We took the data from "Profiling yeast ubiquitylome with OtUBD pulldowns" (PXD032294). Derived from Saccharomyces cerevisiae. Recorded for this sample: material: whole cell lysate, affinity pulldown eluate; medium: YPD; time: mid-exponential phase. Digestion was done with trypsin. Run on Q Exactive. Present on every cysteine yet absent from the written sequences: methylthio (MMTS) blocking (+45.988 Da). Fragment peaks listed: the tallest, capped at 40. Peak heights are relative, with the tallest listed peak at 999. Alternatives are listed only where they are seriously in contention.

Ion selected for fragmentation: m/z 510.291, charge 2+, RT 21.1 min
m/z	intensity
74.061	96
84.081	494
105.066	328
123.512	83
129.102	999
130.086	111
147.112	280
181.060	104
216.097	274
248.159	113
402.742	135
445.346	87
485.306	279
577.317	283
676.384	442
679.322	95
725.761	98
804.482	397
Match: SQKVETVTK [secure, 99%]
Explained intensity: 77%
Observed mass: 1018.567 Da
Residues the ladder does not order: S1-Q2, E5-V7
Labelled peaks:
74.061  imm T
84.081  imm K-NH3
129.102  y1-H2O
130.086  y1-NH3
147.112  y1
216.097  b2
248.159  y2
402.742  y7++
577.317  y5
676.384  y6
804.482  y7